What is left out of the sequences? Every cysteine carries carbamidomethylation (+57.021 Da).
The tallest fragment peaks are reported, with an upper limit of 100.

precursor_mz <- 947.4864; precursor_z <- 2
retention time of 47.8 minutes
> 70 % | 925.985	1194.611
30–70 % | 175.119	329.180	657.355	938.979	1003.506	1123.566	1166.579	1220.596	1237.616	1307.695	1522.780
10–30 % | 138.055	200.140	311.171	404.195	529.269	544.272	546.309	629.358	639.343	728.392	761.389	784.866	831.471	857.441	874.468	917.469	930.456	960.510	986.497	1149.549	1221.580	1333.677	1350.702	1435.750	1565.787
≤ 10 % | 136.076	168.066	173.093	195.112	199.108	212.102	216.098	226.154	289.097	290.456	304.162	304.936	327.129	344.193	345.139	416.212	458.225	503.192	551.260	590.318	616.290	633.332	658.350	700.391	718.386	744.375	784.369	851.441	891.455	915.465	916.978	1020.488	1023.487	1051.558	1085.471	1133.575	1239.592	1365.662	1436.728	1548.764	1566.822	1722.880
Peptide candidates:
1. KAESQLAYELQSAK(carb)ER, probability 85%
2. none of these, probability 15%
Modified residues: carbamylation on K14
Theoretical neutral mass: 1892.9592 Da
Mass error: -0.5 ppm
Matched intensity: 52%
Backbone bonds with an ion: 12 of 15
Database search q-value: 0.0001
Protein: Band 7 domain-containing protein (DPMN_008457, A0A9D4RZP2)
Protein positions: 234-249
Assignments:
mz,ion
175.12,y1
304.16,y2
633.33,y5
761.39,y6
874.47,y7
1003.51,y8
1166.58,y9
1237.62,y10
1350.70,y11
1565.79,y13
200.14,b2
329.18,b3
416.21,b4
544.27,b5
657.36,b6
728.39,b7
891.46,b8
1020.49,b9
1133.58,b10
529.27,y4-NH3
857.44,y7-NH3
986.50,y8-NH3
1149.55,y9-NH3
1220.60,y10-NH3
1333.68,y11-NH3
1548.76,y13-NH3
311.17,b3-H2O
639.34,b6-H2O
629.36,a6
938.98,p-NH3²⁺
216.10,int SQ
327.13,int ESQ-H2O
345.14,int ESQ
458.23,int ESQL
136.08,imm Y

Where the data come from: Sample from Dreissena polymorpha. For digestion, trypsin was used. The data come from Q Exactive.